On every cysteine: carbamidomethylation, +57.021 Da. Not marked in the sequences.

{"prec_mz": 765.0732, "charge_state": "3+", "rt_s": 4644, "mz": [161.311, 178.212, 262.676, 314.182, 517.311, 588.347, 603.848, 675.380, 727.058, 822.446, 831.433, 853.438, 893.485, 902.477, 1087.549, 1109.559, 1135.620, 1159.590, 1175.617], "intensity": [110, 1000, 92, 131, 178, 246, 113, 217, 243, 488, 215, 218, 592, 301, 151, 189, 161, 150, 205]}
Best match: [Gln->pyro-Glu]-QVLHGEALAGQAK[GG]AFSAAASLR
Certainty: 90%
Other possibilities: none found
Calculated monoisotopic mass: 2292.1975 Da
Error: +0.1 ppm
Intensity explained: 58%
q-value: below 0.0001
Protein: Adenylyltransferase and sulfurtransferase MOCS3 (MOCS3, O95396)
Protein positions: 125-146
Species: Homo sapiens
Peak assignments: 893.485 is y9, 822.446 is y8, 902.477 is b9, 588.347 is y6, 853.438 is b16^2+, 675.380 is y7, 831.433 is b8, 517.311 is y5, 1135.620 is y10, 1087.549 is b11, 314.182 is int AK[GG]

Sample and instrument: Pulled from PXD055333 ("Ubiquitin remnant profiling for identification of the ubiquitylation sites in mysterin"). Derived from Homo sapiens. Sample details: strain: HEK293T; material: cells; genotype: mysterin ATPase mutant (K2426A/K2775A) overexpression; extract: K-ε-GG ubiquitin remnant peptide enrichment. Proteins were digested with trypsin. Setup: Orbitrap Fusion Lumos, HCD.